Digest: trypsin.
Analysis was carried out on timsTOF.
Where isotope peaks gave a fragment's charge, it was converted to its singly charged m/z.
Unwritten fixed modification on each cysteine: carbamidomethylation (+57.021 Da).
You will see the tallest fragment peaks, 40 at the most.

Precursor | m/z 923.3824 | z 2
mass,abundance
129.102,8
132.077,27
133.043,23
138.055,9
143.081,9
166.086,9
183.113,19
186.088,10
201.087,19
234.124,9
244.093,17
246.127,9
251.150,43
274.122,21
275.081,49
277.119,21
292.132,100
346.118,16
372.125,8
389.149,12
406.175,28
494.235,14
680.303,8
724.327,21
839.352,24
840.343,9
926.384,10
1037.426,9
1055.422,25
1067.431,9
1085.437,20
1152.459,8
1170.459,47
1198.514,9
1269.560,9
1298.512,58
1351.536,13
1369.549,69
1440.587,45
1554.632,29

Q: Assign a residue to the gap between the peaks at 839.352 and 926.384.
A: Taking the difference yields 87.032, in agreement with serine (S), residue mass 87.032.

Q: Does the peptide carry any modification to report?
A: Nope.

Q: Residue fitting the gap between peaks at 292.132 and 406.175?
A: A gap of 114.043 fits asparagine (N), residue mass 114.043.

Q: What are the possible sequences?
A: LHGADTEDSEDQAANCL (99%)

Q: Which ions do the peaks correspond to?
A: 292.132 y2 | 1369.549 b13 | 1298.512 b12 | 275.081 int. NC | 1170.459 b11 | 1440.587 b14 | 251.150 b2 | 1554.632 b15 | 406.175 y3 | 1055.422 b10 | 839.352 b8 | 133.043 immonium C(cam) | 274.122 y2-H2O | 724.327 b7 | 244.093 int. DQ | 346.118 int. ANC | 494.235 b5 | 1351.536 b13-H2O | 389.149 y3-NH3 | 926.384 b9 | 186.088 int. AN | 1037.426 b10-H2O | 143.081 int. AA

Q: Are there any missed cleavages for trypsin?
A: No site was missed.